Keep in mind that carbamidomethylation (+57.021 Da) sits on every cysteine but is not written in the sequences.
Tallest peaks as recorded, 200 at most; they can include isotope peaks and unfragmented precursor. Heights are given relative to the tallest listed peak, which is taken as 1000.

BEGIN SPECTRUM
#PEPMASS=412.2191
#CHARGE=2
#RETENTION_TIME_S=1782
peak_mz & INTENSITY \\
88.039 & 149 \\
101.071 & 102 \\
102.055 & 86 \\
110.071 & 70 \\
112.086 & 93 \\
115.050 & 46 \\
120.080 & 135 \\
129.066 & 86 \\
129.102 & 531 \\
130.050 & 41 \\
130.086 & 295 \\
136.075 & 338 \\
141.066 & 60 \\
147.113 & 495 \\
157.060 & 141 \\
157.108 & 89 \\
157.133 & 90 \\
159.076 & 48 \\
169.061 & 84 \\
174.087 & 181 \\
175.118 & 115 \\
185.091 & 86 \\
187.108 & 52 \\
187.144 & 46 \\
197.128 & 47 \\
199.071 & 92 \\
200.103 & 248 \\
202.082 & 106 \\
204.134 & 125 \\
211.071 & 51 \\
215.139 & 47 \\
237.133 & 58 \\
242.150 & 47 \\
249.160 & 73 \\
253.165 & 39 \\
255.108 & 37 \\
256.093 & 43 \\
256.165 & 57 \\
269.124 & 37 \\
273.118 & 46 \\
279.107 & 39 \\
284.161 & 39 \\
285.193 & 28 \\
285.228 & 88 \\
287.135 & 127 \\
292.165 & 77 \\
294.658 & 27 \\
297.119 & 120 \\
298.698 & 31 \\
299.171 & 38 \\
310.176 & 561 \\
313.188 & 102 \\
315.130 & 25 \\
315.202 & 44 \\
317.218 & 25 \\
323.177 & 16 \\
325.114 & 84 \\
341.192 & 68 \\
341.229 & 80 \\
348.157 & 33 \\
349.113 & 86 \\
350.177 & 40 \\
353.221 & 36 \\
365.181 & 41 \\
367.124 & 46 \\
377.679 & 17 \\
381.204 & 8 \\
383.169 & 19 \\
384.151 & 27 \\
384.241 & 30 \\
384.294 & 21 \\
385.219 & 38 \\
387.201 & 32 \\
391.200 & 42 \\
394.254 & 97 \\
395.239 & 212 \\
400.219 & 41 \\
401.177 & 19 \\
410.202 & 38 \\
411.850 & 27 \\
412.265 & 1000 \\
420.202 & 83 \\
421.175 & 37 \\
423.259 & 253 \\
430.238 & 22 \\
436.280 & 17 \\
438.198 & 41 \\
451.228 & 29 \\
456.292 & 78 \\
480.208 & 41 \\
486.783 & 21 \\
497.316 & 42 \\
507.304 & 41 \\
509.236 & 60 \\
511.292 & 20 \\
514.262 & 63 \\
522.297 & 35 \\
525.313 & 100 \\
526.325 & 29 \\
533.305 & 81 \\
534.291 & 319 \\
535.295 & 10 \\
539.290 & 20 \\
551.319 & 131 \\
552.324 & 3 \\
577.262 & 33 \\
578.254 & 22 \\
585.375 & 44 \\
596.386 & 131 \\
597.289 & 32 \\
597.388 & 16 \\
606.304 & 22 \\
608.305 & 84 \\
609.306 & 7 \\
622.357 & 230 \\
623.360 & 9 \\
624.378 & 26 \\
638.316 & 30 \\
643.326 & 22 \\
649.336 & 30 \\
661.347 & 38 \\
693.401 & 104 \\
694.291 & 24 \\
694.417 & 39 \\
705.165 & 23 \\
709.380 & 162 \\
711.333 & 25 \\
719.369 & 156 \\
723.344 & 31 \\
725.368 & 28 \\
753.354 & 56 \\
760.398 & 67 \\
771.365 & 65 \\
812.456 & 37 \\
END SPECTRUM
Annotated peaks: 147.113 y1 +K | 310.176 y2 +Y | 423.259 y3 +I | 709.380 y6 +TAN | 287.135 b3 +NTA | 401.177 b4 +N | 514.262 b5 +I | 129.102 y1-H2O | 130.086 y1-NH3 | 292.165 y2-H2O | 199.071 b2-NH3 | 269.124 b3-H2O | 383.169 b4-H2O | 384.151 b4-NH3 | 299.171 int. ANI | 391.200 int. NIY | 400.219 int. TANI | 136.075 Imm-Y
Possible peptides: {"NTANIYK": "95%"}
Calculated mass: 822.4236 Da | Precursor mass error: +0.1 ppm | Explained intensity: 28% | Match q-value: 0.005 | Protein match: non-specific serine/threonine protein kinase (g.43524, A0A1B6ESV5) | Location: 2508-2514 | Specificity: one end was not made by the enzyme | Residues whose order the peaks leave open: T2-A3

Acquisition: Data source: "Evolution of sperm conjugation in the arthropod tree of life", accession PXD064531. Enzyme: trypsin. Measured on Orbitrap Fusion Lumos.